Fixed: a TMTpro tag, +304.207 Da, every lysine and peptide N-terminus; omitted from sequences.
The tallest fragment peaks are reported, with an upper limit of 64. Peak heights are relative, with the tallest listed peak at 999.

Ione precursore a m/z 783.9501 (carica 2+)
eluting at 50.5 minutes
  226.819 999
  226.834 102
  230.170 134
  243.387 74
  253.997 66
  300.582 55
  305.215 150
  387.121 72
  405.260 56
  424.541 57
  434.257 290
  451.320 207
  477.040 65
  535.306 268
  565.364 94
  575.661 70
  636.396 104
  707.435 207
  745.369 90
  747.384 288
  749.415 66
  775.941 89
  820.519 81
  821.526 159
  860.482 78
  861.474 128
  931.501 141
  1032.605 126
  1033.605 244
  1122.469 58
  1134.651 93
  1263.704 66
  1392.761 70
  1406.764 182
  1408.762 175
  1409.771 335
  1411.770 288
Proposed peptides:
- ETPDLAANK: almost certain
Mods: only the fixed ones | Precursor mass error: -3.4 ppm | Share of listed intensity explained: 35% | Bond coverage: 7 of 8 | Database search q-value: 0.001 | Protein: SCO1/SenC family protein (Bd0285, Q6MR16) | Location: 135-143 | Organism: Bdellovibrio bacteriovorus | Observed mass: 1565.886 Da | Order taken from the database: P3-D4
Assignments:
mz,ion
305.22,intact tag
434.26,b(1)
451.32,y(1)
535.31,b(2)
565.36,y(2)
636.40,y(3)
707.44,y(4)
747.38,b(4)
820.52,y(5)
860.48,b(5)
931.50,b(6)
1032.61,y(7)

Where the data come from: The biological source of the sample is Bdellovibrio bacteriovorus HD100. Sample conditions: strain: HD100 and K-12 MG1655; material: cell pellet; genotype: wild type; medium: Ca/HEPES buffer. Digestion protease: trypsin. The data come from Orbitrap Fusion Lumos.